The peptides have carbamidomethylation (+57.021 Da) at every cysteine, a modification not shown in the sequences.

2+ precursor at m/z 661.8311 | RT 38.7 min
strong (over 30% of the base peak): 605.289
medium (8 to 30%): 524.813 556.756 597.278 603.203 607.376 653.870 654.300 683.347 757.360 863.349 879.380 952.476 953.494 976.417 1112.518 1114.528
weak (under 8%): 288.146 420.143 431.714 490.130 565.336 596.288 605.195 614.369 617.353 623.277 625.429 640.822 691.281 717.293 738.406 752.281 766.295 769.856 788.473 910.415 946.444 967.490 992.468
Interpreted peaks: y10²⁺ 605.289 | y9 1112.518 | b7 863.349 | y5 607.376 | y10-H2O²⁺ 596.288
Hits:
1. IPCSEEFLLSK 0.90
Molecular formula: C59H95N13O19S; Calculated mass: 1321.6588 Da; Error: -8.4 ppm; Measured neutral mass: 1321.648 Da

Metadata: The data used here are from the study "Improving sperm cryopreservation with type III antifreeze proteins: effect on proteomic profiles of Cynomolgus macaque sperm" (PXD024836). Conditions of this sample: organism: Macaca fascicularis; material: sperm. The peptides result from digestion with trypsin. Tandem mass spectra were obtained on timsTOF Pro.